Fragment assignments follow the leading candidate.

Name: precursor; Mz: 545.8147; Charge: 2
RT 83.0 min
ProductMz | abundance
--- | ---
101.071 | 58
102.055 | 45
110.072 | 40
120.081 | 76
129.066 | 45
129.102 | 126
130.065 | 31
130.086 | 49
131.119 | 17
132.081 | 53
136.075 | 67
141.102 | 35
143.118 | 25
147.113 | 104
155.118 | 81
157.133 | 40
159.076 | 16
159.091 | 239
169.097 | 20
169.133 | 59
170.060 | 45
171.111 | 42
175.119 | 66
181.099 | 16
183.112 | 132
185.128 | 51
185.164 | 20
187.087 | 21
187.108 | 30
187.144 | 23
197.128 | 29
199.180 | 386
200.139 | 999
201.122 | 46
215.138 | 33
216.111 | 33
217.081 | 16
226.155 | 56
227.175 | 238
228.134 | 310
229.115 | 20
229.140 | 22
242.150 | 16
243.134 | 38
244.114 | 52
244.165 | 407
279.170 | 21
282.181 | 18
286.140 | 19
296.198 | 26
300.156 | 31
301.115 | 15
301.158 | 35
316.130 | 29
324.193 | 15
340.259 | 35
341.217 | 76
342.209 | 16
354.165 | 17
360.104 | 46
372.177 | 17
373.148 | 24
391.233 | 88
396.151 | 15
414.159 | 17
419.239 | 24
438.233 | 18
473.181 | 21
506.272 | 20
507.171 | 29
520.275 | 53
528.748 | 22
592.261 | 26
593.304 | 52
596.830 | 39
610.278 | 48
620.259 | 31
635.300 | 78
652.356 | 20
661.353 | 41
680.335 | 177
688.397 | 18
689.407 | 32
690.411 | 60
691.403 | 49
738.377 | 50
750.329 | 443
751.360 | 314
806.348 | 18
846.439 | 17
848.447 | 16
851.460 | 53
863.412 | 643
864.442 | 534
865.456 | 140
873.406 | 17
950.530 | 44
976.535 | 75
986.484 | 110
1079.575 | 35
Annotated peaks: {"120.081": "imm F", "175.119": "y1", "199.180": "a2", "227.175": "b2", "340.259": "b3", "419.239": "y3", "506.272": "y4", "593.304": "y5", "680.335": "y6", "846.439": "y8-H2O"}
Call: LILASSSPFR
P(correct): 99%
Modified residues: none
Chemical formula: C50H83N13O14
Calculated monoisotopic mass: 1089.6182 Da
Mass error: -3.1 ppm
Share of listed intensity explained: 13%
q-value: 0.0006
Observed mass: 1089.615 Da
Probable co-eluting peptide: NLIDDEFPK/2 at m/z 545.77, with y1 147.113, b2 228.134, y2 244.165, b3 341.217, y3 391.233, y4 520.275, y5 635.300, y6 750.329, y7 863.412

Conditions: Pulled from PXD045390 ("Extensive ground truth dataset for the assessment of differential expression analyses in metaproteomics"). The digest was prepared with trypsin. Spectra were acquired by HCD fragmentation; the instrument was Orbitrap Exploris 480.